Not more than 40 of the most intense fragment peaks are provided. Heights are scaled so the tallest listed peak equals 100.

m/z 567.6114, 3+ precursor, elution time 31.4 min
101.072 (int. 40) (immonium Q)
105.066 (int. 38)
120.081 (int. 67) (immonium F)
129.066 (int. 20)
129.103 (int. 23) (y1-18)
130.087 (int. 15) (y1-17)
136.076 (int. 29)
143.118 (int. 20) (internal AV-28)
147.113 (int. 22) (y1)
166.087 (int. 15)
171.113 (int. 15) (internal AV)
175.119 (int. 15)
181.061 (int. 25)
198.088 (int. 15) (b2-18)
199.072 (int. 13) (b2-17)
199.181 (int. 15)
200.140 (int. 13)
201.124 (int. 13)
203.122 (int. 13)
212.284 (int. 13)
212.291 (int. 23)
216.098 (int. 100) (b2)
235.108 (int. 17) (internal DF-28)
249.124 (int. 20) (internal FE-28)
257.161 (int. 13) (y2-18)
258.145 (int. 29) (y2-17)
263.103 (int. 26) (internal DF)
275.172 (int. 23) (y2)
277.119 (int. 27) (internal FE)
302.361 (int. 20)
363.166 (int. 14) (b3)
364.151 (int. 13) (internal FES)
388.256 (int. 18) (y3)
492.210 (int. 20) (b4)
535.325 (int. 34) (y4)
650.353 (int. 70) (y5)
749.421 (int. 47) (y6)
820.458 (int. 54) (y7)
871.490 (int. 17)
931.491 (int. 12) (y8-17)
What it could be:
1. SQFESSSQAVDFLQK (prob. 99%)
Modified residues: none | Monoisotopic mass: 1699.8053 Da | Matched intensity: 74% | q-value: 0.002 | Neutral mass: 1699.812 Da | Termini: one end was not made by the enzyme

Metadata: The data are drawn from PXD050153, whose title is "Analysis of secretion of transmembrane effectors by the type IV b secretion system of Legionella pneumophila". The sample comes from Legionella pneumophila. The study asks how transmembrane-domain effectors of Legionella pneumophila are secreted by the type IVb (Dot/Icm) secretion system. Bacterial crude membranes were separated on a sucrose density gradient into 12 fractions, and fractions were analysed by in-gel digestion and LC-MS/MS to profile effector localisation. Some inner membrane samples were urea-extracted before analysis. Sucrose gradient membrane fractionation into 12 fractions, optional 8 M urea extraction, SDS-PAGE, in-gel trypsin/chymotrypsin digestion; Easy-nLC 1200 reversed phase 57 or 87 min gradient, Q Exactive HF data-dependent HCD. Protein digestion was performed with trypsin. Fragmentation = HCD.